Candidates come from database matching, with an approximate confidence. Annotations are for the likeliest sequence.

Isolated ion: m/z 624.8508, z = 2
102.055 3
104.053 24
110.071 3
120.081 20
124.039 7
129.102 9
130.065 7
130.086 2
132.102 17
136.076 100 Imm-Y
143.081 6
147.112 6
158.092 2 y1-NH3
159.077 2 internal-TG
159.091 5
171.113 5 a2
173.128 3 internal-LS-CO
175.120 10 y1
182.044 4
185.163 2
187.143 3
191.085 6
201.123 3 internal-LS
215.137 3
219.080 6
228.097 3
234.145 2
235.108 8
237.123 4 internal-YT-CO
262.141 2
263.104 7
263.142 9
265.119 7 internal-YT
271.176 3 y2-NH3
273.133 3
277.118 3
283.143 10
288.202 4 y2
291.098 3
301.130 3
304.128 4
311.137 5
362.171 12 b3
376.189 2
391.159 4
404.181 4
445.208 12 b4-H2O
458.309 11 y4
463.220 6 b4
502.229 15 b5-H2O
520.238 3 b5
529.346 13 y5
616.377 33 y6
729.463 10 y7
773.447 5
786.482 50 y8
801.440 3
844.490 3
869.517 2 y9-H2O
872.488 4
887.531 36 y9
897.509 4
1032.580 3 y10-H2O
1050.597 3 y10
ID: (fo)-GIYTGLSAGLLR 0.85; or anything else 0.15
Mods: formylation on the N-terminus
Theoretical neutral mass: 1247.6874 Da
Error: -0.3 ppm
Bond coverage: 9 of 11
Protein match: Mitochondrial 2-oxoglutarate/malate carrier protein (Slc25a11, Q9CR62)
Location: 79-90

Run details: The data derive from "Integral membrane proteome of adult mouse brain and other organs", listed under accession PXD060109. organism=Mus musculus. Sample conditions: genotype: wild type; material: heart; extract: integral membrane fraction (carbonate-extracted); time: adult. Proteolytic enzyme: trypsin.